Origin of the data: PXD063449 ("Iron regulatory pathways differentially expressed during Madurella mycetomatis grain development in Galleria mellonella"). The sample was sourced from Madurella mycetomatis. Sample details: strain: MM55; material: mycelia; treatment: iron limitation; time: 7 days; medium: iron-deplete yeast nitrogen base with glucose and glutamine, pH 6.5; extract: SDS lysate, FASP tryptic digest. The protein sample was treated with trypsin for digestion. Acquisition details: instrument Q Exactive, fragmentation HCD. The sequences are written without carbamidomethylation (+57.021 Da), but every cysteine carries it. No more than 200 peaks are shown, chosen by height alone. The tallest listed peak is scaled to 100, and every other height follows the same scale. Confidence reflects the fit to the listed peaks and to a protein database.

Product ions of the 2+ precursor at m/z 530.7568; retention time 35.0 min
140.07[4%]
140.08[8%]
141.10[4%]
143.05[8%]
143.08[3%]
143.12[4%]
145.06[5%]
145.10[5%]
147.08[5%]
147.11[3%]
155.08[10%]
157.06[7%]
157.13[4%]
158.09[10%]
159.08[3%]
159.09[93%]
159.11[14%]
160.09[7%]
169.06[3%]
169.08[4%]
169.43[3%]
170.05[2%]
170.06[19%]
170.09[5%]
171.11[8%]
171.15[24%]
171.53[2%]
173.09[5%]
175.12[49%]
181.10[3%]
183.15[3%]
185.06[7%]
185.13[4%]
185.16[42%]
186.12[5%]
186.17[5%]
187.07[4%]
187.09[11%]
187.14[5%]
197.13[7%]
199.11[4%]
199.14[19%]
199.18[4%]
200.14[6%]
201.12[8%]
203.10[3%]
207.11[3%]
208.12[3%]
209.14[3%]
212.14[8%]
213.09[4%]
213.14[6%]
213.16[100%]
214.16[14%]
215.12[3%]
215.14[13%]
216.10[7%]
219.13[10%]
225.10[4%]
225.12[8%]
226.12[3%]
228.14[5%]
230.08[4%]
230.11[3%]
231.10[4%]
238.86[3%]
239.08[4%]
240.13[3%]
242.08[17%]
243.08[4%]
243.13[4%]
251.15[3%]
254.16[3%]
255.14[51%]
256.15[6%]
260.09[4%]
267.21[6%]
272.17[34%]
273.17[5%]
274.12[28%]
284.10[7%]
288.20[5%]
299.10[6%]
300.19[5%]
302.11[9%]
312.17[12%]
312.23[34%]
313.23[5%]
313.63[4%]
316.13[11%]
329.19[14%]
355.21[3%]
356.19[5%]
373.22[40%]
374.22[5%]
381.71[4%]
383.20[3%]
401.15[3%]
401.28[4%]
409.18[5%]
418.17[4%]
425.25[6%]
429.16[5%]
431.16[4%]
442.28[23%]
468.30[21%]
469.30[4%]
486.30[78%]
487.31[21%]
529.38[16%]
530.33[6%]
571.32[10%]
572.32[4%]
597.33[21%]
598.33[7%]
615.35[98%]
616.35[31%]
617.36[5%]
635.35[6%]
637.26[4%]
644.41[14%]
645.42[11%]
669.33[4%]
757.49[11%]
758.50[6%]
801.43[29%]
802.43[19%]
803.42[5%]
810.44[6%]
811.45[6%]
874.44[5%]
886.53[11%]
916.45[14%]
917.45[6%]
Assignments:
175.12,y_1
272.17,y_2
373.22,y_3
486.30,y_4
615.35,y_5
801.43,y_6
916.45,y_7
145.06,b_2
260.09,b_3
158.09,y_1-NH3
254.16,y_2-H2O
255.14,y_2-NH3
355.21,y_3-H2O
356.19,y_3-NH3
468.30,y_4-H2O
597.33,y_5-H2O
242.08,b_3-H2O
171.11,int. TP-CO
181.10,int. TP-H2O
187.14,int. LT-CO
197.13,int. LT-H2O
199.11,int. TP
215.14,int. LT
225.12,int. EL-H2O
243.13,int. EL
274.12,int. DW-CO
302.11,int. DW
316.13,int. WE
431.16,int. DWE
159.09,Imm-W
160.09,Imm-W iso1
243.08,b_3-H2O iso1
256.15,y_2-NH3 iso1
273.17,y_2 iso1
374.22,y_3 iso1
469.30,y_4-H2O iso1
487.31,y_4 iso1
598.33,y_5-H2O iso1
616.35,y_5 iso1
802.43,y_6 iso1
917.45,y_7 iso1
Candidate sequences:
#1 GSDWELTPR	99%
Elemental formula: C46H69N13O16; Monoisotopic mass: 1059.4985 Da; Share of listed intensity explained: 51%; Bond coverage: 7 of 8; Protein match: Trehalose-phosphatase (MMYC01_201933, A0A175WCT4); Position in protein: 153-161; Taxon: Madurella mycetomatis; Order taken from the database: G1-S2